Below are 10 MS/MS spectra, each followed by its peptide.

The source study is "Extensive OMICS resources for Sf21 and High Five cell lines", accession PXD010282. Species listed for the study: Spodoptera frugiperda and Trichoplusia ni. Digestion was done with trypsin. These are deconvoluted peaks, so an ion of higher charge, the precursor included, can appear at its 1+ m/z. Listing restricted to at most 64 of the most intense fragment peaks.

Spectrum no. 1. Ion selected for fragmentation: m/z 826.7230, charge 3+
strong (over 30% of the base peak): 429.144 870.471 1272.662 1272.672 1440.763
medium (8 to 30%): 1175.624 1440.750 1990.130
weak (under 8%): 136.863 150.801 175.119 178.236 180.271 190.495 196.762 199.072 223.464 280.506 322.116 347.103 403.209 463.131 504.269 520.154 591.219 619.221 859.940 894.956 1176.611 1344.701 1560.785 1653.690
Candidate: [Acetyl]-MEC[Carbamidomethyl]GVAAGGYPAPPAHPALSPTER (confidence 90%)
Explained intensity: 62% | Organism: Trichoplusia ni | Precursor neutral mass: 2477.147 Da | Residues the ladder does not order: M1-C3, A7-Y10, P11-A12, P14-A15, P17-E23
Fragment annotation: y12 1272.672, y8 870.471, y14 1440.763, y11 1175.624, internal PPAH 403.209, b5 619.221, b4 520.154, y18++ 894.956, y1 175.119, internal EC[Carbamidomethyl]G 347.103, b3 463.131, y9++ 504.269

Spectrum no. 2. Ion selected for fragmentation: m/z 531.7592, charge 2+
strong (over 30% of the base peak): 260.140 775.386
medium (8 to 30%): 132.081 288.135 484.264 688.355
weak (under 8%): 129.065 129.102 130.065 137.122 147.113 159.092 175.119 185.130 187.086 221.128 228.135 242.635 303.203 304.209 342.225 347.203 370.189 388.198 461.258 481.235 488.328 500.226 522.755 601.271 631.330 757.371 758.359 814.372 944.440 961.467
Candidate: TWSGFHATR (confidence 99%)
Explained intensity: 80% | Organism: Trichoplusia ni | Precursor neutral mass: 1061.504 Da | Residues the ladder does not order: A7-T8
Fragment annotation: y7 775.386, a2 260.140, y6 688.355, b2 288.135, y4 484.264, y8++ 481.235, y5 631.330, y3 347.203, y8-NH3 944.440, y7++ 388.198, y8 961.467, y1 175.119, y7-NH3 758.359, imm. W 159.092, y7-H2O 757.371, y4++ 242.635, precursor-H2O++ 522.755

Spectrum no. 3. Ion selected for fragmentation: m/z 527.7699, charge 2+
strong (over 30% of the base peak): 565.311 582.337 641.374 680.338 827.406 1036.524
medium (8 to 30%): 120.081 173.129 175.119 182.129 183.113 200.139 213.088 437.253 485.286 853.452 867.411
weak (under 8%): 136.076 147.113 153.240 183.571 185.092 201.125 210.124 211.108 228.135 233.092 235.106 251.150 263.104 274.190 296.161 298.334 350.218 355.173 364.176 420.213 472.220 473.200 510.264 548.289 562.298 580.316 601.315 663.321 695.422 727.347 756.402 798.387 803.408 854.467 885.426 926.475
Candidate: QVFDQYVR (confidence 99%)
Explained intensity: 39% | Precursor neutral mass: 1053.525 Da | Residues the ladder does not order: none
Fragment annotation: y6 827.406, y5 680.338, y4 565.311, imm. F 120.081, a2 200.139, y1 175.119, y3 437.253, b2-H2O 210.124, y7 926.475, y2 274.190, y4-NH3 548.289, b2 228.135, b2-NH3 211.108, b4-H2O 472.220, b4-NH3 473.200, imm. Y 136.076

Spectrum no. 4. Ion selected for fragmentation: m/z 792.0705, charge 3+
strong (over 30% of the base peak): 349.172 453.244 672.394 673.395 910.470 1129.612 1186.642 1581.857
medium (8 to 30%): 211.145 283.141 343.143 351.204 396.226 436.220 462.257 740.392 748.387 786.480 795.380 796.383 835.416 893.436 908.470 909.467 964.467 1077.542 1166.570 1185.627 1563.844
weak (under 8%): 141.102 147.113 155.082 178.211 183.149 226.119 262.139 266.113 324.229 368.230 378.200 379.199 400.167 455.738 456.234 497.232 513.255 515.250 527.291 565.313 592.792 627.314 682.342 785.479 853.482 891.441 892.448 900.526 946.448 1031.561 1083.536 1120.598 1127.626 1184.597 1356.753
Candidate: TPAGSVNLLDDTLLESPSSVSGSK (confidence 90%)
Explained intensity: 18% | Organism: Trichoplusia ni | Precursor neutral mass: 2373.190 Da | Residues the ladder does not order: T1-N7, P17-V20, S21-S23
Fragment annotation: y9 835.416, y10 964.467, y8 748.387, b12-H2O 1166.570, y11 1077.542, b8 740.392, y1 147.113, b12 1184.597, b7 627.314, b11 1083.536, y4 378.200, y10-H2O 946.448, b9 853.482

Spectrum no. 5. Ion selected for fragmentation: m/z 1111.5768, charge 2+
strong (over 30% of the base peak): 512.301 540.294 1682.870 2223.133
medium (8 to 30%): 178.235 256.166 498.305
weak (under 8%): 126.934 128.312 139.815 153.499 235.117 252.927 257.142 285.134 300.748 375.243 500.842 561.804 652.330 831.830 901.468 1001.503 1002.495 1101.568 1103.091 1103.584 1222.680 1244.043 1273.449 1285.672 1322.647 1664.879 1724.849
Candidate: ALAFHPTEAALVTASEDHTLK (confidence 90%)
Explained intensity: 60% | Organism: Trichoplusia ni | Precursor neutral mass: 2221.139 Da | Residues the ladder does not order: A1-A3, F4-H5, P6-L11, T13-D17, H18-K21
Fragment annotation: y16 1682.870, a5 512.301, b5 540.294, y4 498.305, b3 256.166, y17-H2O++ 901.468, y16-H2O 1664.879, y9 1001.503, b17 1724.849, b11++ 561.804, internal FH 285.134, internal FH-CO 257.142

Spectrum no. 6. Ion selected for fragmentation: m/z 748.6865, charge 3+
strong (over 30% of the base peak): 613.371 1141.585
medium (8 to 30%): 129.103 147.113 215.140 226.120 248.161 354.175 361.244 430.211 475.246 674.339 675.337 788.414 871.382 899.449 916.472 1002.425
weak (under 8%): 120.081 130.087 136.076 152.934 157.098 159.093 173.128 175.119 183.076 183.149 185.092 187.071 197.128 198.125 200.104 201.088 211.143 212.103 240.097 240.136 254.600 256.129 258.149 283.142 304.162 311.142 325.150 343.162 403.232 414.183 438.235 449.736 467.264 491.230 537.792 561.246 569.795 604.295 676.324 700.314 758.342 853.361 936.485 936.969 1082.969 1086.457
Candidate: SPASIEDGNMTPQQIAEEAQK (confidence 99%)
Explained intensity: 61% | Organism: Trichoplusia ni | Precursor neutral mass: 2243.038 Da | Residues the ladder does not order: S1-P2, I5-D7, G8-N9, P12-Q13, E18-Q20
Fragment annotation: y10 1141.585, internal PQ 226.120, y6 675.337, b9 871.382, y8 916.472, internal PQQ 354.175, y7 788.414, y1 147.113, y8-NH3 899.449, y1-H2O 129.103, b10 1002.425, y4 475.246, b3 256.129, y5 604.295, b2 185.092, a2 157.098, b5-H2O 438.235, y1-NH3 130.087, b9-H2O 853.361, internal PQQI 467.264, internal AE-H2O 183.076, b7 700.314, y8-H2O++ 449.736, b4-H2O 325.150, b4 343.162, internal AQ 200.104, y2-NH3 258.149, internal AE 201.088, internal PQ-CO 198.125

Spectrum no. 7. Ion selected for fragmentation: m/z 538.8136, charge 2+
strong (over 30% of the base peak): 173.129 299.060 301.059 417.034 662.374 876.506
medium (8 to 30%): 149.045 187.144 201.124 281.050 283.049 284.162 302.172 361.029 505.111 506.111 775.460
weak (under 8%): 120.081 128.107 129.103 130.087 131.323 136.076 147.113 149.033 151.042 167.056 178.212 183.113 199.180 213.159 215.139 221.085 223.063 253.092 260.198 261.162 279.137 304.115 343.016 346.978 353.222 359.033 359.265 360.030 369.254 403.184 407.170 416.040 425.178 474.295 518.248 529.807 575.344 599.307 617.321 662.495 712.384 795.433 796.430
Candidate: SITISTDVLK (confidence 99%)
Explained intensity: 55% | Organism: Trichoplusia ni | Precursor neutral mass: 1075.613 Da | Residues the ladder does not order: S1-I2
Fragment annotation: y8 876.506, a2 173.129, y6 662.374, b2 201.124, y7 775.460, internal IT-CO 187.144, b3 302.172, b3-H2O 284.162, y2 260.198, y1 147.113, y5 575.344, internal STDV 403.184, internal IT 215.139, y3 359.265, y4 474.295, internal STD 304.115, precursor-H2O++ 529.807, y1-H2O 129.103, b2-H2O 183.113, y1-NH3 130.087, internal VL 213.159

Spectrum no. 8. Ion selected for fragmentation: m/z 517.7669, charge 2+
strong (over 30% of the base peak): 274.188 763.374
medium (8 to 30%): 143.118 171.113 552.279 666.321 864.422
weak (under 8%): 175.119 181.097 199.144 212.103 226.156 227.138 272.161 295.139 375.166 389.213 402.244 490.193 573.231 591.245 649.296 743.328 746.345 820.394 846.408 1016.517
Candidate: GLTPNYDVR (confidence 99%)
Explained intensity: 92% | Precursor neutral mass: 1033.519 Da | Residues the ladder does not order: G1-L2
Fragment annotation: y6 763.374, y2 274.188, y7 864.422, y5 666.321, b2 171.113, a2 143.118, y4 552.279, y7-H2O 846.408, b3 272.161, internal PNYD 490.193, y6-NH3 746.345, y1 175.119, internal PN 212.103, y3 389.213, y5-NH3 649.296, internal PNY 375.166

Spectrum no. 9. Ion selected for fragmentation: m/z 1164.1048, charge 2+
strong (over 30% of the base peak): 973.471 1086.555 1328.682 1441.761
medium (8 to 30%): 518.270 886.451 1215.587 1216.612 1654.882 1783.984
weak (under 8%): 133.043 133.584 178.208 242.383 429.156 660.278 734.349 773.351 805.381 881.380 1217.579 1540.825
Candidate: LLSAC[Carbamidomethyl]GANVLLELPAATDSQQR (confidence 90%)
Explained intensity: 87% | Organism: Trichoplusia ni | Precursor neutral mass: 2326.195 Da | Residues the ladder does not order: L1-A7, P14-A15, T17-D18, S19-R22
Fragment annotation: y9 973.471, y13 1441.761, y12 1328.682, y10 1086.555, y11 1215.587, y15 1654.882, y4 518.270, b9 886.451, y6 734.349, y14 1540.825, y7 805.381, imm. C(cam) 133.043

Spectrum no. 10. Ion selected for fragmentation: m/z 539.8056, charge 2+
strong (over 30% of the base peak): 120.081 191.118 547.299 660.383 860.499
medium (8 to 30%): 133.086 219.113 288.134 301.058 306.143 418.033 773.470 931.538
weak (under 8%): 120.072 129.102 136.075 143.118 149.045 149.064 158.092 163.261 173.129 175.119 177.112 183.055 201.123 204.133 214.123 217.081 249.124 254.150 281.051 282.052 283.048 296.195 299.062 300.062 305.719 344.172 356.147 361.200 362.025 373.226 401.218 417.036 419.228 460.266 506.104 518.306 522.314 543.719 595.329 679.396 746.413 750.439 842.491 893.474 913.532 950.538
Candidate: FASLLSVWR (confidence 99%)
Explained intensity: 73% | Organism: Trichoplusia ni | Precursor neutral mass: 1077.597 Da | Residues the ladder does not order: none
Fragment annotation: y7 860.499, y5 660.383, imm. F 120.081, y4 547.299, a2 191.118, y8 931.538, b2 219.113, y6 773.470, b3-H2O 288.134, b3 306.143, internal SL-CO 173.129, y1 175.119, y3 460.266, b4-H2O 401.218, internal SL 201.123, y2 361.200, y2-NH3 344.172, y8-H2O 913.532, y1-NH3 158.092, y7-H2O 842.491, b4 419.228